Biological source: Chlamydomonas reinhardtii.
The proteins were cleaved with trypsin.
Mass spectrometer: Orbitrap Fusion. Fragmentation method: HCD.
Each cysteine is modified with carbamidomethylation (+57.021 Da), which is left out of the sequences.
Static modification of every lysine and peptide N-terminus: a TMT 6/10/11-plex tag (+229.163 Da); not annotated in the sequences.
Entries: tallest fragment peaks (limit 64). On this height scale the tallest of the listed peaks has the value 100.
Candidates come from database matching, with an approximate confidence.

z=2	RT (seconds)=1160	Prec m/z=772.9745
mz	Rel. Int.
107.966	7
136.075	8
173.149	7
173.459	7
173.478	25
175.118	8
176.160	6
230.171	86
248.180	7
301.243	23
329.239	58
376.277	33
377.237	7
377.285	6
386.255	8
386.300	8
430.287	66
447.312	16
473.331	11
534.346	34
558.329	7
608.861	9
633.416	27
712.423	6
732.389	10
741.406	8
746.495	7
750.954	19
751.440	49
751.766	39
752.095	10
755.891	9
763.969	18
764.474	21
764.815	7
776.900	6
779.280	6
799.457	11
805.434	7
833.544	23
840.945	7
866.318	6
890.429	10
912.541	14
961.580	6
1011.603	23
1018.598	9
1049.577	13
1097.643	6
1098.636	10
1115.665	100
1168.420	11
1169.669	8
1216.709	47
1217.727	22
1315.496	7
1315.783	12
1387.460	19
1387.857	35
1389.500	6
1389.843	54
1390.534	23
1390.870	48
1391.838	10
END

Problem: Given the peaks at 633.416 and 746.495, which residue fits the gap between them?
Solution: The difference is 113.079, which corresponds to leucine or isoleucine (L/I), residue mass 113.084.

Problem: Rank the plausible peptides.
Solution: VTPGQSIVSAK
How sure: secure
Alternatives: none close

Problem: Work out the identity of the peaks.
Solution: 376.277 y1, 447.312 y2, 534.346 y3, 633.416 y4, 746.495 y5, 833.544 y6, 961.580 y7, 1018.598 y8, 1115.665 y9, 558.329 y9++, 1216.709 y10, 608.861 y10++, 329.239 b1, 430.287 b2, 712.423 b5, 799.457 b6, 912.541 b7, 1011.603 b8, 1098.636 b9, 1169.669 b10, 1097.643 y9-H2O, 301.243 a1, 763.969 prec-H2O++, 764.474 prec-NH3++, 230.171 tag ion

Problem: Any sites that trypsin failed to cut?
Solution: Missed sites: 0.